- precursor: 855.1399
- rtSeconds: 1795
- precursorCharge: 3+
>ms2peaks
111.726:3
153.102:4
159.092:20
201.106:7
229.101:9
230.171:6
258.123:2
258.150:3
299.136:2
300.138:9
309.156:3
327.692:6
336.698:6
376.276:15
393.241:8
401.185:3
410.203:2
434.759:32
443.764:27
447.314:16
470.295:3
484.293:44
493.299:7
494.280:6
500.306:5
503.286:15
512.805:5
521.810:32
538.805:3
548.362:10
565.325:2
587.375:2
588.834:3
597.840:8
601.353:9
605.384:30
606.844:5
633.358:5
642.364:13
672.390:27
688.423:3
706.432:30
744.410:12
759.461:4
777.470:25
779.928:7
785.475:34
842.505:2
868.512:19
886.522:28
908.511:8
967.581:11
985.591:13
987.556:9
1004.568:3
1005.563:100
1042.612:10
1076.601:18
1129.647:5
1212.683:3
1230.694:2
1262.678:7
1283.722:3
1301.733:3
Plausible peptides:
1. [TMT6plex]-AAQTALTVGSTAWAPMATGTAK[TMT6plex], probability 99%
Error: +3.8 ppm; Intensity explained: 68%; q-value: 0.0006; Residues whose order the peaks leave open: A1-Q3
Matched peaks: 1005.563 [y8], 785.475 [b6], 605.384 [y4], 706.432 [y5], 886.522 [b7], 672.390 [b5], 777.470 [y6], 159.092 [imm. W], 868.512 [b7-H2O], 1076.601 [y9], 447.314 [y2], 376.276 [y1], 503.286 [y8++], 985.591 [b8], 967.581 [b8-H2O], 548.362 [y3], 1042.612 [b9], 300.138 [internal-APM], 229.101 [internal-PM], 987.556 [y8-H2O], 601.353 [b4], 908.511 [y7], 201.106 [internal-PM-CO], 1262.678 [y10], 494.280 [y8-H2O++], 230.171 [cleaved tag], 500.306 [b3], 1129.647 [b10], 759.461 [y6-H2O], 1301.733 [b12], 1283.722 [b12-H2O], 538.805 [y9++], 1212.683 [b11-H2O], 401.185 [internal-PMAT], 688.423 [y5-H2O], 258.123 [internal-AW], 1230.694 [b11], 587.375 [y4-H2O]

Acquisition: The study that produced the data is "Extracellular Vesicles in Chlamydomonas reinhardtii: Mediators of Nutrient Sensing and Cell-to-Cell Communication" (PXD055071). Species sampled: Chlamydomonas reinhardtii. Sample details: material: extracellular vesicles from culture medium. Peptides were generated by digestion with trypsin. How were the spectra acquired? On Orbitrap Fusion, using HCD.